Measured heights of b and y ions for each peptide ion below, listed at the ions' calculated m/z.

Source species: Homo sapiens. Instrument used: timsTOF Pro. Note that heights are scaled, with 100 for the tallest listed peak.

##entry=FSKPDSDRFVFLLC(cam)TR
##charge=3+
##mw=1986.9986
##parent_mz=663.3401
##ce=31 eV
# MZ	rel. int.	label
275.144	10	y4++
331.686	14	y5++
363.203	12	b3
405.221	8	y6++
436.197	19	y3
454.755	10	y7++
460.255	9	b4
467.225	13	b8++
540.759	2	b9++
549.281	20	y4
575.282	14	b5
590.293	14	b10++
606.340	27	y9++
662.365	15	y5
663.828	17	b11++
663.853	17	y10++
707.369	27	y11++
720.370	2	b12++
764.882	17	y12++
776.912	13	b13++
777.341	10	b7
809.434	16	y6
813.409	100	y13++
877.456	31	y14++
908.502	2	y7
920.972	11	y15++
933.442	12	b8
1055.571	6	y8

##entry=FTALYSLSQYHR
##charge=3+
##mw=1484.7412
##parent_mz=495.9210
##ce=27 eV
# MZ	rel. int.	label
249.123	62	b2
302.154	40	y4++
312.178	59	y2
320.160	19	b3
345.670	70	y5++
402.212	46	y6++
445.728	54	y7++
475.241	59	y3
527.259	51	y8++
583.801	39	y9++
603.300	34	y4
619.320	15	y10++
669.844	47	y11++
690.332	100	y5
803.416	42	y6
890.448	99	y7
1053.511	54	y8
1166.595	14	y9

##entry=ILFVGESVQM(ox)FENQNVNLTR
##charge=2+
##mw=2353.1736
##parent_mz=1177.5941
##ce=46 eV
# MZ	rel. int.	label
227.175	44	b2
276.167	82	y2
374.244	35	b3
389.251	78	y3
473.312	46	b4
503.294	89	y4
530.334	100	b5
602.362	54	y5
659.376	84	b6
716.405	48	y6
746.408	31	b7
844.464	41	y7
845.477	53	b8
958.506	36	y8
973.535	30	b9
1087.549	19	y9
1120.571	28	b10
1234.617	19	y10
1267.639	42	b11
1381.653	18	y11
1396.682	40	b12
1509.711	9	y12
1638.783	35	b14

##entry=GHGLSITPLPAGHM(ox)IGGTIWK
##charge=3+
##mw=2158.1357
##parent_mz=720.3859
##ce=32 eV
# MZ	rel. int.	label
195.088	7	b2
252.109	58	b3
333.192	55	y2
365.193	49	b4
382.208	42	b8++
438.751	40	b9++
446.276	22	y3
452.225	82	b5
487.277	51	b10++
529.776	42	y9++
547.324	63	y4
558.287	43	y10++
565.309	40	b6
604.345	31	y5
619.836	45	b13++
642.332	90	y12++
661.367	31	y6
666.357	90	b7
698.874	55	y13++
747.400	100	y14++
749.895	53	b15++
763.410	45	b8
774.451	36	y7
778.406	53	b16++
797.924	82	y15++
806.917	56	b17++
854.466	31	y16++
857.441	44	b18++
876.494	8	b9
897.982	17	y17++
913.983	42	b19++
921.486	34	y8
983.035	38	y19++
1007.022	7	b20++
1058.545	7	y9
1101.605	18	b12
1115.567	29	y10
1283.656	31	y12

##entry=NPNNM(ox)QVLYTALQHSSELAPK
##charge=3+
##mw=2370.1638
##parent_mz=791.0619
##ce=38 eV
# MZ	rel. int.	label
212.103	24	b2
244.166	26	y2
315.203	55	y3
326.146	10	b3
428.287	24	y4
434.730	100	y8++
440.189	31	b4
498.759	57	y9++
555.301	32	y10++
557.329	32	y5
587.224	16	b5
590.820	34	y11++
641.344	37	y12++
644.361	35	y6
715.283	12	b6
722.875	37	y13++
731.393	55	y7
779.417	33	y14++
814.351	43	b7
828.951	13	y15++
868.452	38	y8
892.981	27	y16++
927.435	31	b8
966.498	28	y17++
972.449	33	b17++
996.511	6	y9
1023.520	32	y18++
1028.991	22	b18++
1064.510	33	b19++
1080.541	35	y19++
1090.499	10	b9
1109.595	19	y10
1262.583	21	b11
1281.680	12	y12
1444.743	22	y13

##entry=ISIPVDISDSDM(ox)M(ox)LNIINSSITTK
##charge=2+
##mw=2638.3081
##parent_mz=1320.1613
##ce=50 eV
# MZ	rel. int.	label
349.208	10	y3
411.260	44	b4
462.292	29	y4
510.329	30	b5
549.324	13	y5
625.356	22	b6
636.356	34	y6
738.440	16	b7
750.399	100	y7
863.483	19	y8
940.499	18	b9
976.567	15	y9
1027.531	36	b10
1090.610	20	y10
1289.593	17	b12

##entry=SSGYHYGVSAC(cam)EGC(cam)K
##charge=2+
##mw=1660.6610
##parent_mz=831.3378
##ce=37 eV
# MZ	rel. int.	label
307.143	55	y2
364.165	52	y3
395.156	64	b4
493.208	87	y4
532.215	79	b5
653.238	55	y5
695.278	100	b6
724.275	16	y6
752.300	38	b7
811.307	39	y7
851.368	19	b8
910.376	26	y8
938.400	21	b9
967.397	65	y9
1009.437	25	b10
1130.460	36	y10
1267.519	30	y11